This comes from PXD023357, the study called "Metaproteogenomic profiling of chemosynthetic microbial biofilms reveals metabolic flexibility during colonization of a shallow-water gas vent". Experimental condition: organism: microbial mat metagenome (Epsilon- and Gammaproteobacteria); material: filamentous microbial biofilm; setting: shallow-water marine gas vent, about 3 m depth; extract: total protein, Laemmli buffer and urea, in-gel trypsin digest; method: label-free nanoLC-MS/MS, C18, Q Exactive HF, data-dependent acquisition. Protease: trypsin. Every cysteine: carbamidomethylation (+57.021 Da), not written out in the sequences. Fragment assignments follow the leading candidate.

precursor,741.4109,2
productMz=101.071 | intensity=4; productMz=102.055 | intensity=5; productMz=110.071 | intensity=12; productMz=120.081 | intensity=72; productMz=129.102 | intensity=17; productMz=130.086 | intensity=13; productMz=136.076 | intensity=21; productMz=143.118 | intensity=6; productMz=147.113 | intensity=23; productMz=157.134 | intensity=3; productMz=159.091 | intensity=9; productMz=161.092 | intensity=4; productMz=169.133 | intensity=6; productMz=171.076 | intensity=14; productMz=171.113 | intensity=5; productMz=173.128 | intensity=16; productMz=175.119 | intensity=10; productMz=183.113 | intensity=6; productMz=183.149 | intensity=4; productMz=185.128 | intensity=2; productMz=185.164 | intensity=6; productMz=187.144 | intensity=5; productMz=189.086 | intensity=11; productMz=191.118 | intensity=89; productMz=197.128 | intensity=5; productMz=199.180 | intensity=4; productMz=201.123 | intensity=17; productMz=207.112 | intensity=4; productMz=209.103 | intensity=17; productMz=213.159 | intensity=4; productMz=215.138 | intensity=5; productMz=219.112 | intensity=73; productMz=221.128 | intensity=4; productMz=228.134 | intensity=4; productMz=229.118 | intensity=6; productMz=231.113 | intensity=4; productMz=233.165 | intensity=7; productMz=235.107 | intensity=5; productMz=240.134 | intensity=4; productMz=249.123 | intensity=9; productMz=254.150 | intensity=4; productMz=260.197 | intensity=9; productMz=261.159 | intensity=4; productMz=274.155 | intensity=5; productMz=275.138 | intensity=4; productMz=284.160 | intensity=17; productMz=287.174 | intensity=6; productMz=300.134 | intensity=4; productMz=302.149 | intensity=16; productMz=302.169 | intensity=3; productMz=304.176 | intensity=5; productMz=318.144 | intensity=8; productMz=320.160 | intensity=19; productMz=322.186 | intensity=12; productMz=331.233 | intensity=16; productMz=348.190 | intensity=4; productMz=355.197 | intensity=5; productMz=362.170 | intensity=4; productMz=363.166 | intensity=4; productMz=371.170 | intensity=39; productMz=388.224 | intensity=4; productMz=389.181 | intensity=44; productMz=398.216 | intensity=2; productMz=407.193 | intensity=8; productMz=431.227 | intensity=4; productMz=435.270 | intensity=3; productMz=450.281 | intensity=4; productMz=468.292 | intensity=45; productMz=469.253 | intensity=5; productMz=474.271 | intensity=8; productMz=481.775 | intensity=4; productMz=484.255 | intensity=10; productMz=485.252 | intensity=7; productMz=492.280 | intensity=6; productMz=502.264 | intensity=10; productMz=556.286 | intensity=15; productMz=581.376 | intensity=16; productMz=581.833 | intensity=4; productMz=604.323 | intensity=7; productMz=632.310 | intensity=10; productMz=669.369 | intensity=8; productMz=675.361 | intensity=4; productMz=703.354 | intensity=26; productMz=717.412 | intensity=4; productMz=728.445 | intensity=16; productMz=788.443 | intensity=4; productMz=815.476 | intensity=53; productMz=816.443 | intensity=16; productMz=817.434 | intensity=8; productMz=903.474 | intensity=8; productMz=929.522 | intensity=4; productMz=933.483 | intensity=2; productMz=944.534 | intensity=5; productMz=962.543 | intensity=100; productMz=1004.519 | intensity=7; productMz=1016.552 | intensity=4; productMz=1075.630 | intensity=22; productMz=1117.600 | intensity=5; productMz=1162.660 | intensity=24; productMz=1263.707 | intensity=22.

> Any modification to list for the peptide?
Nope.

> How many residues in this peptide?
Residues: 13.

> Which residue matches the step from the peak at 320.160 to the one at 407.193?
Spacing 87.033 -> serine (S), residue mass 87.032.

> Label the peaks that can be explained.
[(147.11, "y1 +K"), (260.20, "y2 +L"), (331.23, "y3 +A"), (468.29, "y4 +H"), (581.38, "y5 +I"), (728.45, "y6 +F"), (815.48, "y7 +S"), (962.54, "y8 +F"), (481.78, "y8²⁺"), (1075.63, "y9 +I"), (1162.66, "y10 +S"), (581.83, "y10²⁺"), (1263.71, "y11 +T"), (219.11, "b2 +AF"), (320.16, "b3 +T"), (407.19, "b4 +S"), (129.10, "y1-H2O"), (130.09, "y1-NH3"), (450.28, "y4-H2O"), (944.53, "y8-H2O"), (302.15, "b3-H2O"), (389.18, "b4-H2O"), (502.26, "b5-H2O"), (191.12, "a2"), (157.13, "internal AL-CO"), (161.09, "internal TS-CO"), (171.08, "internal TS-H2O"), (173.13, "internal SI-CO"), (183.11, "internal SI-H2O"), (185.13, "internal AL"), (189.09, "internal TS"), (201.12, "internal SI"), (207.11, "internal FS-CO"), (209.10, "internal HA"), (221.13, "internal FT-CO"), (231.11, "internal FT-H2O"), (233.17, "internal IF-CO"), (235.11, "internal FS"), (249.12, "internal FT"), (261.16, "internal IF"), (284.16, "internal TSI-H2O"), (302.17, "internal TSI"), (322.19, "internal IHA"), (348.19, "internal SIF"), (398.22, "internal FIH"), (435.27, "internal IHAL"), (469.25, "internal FIHA"), (485.25, "internal SFIH"), (110.07, "H immonium"), (120.08, "F immonium")]

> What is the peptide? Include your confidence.
AFTSIFSFIHALK
Confidence: 99%

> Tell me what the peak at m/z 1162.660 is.
m/z 1162.660 is assigned as y10, that is, the last 10 residues (SIFSFIHALK), charge 1+.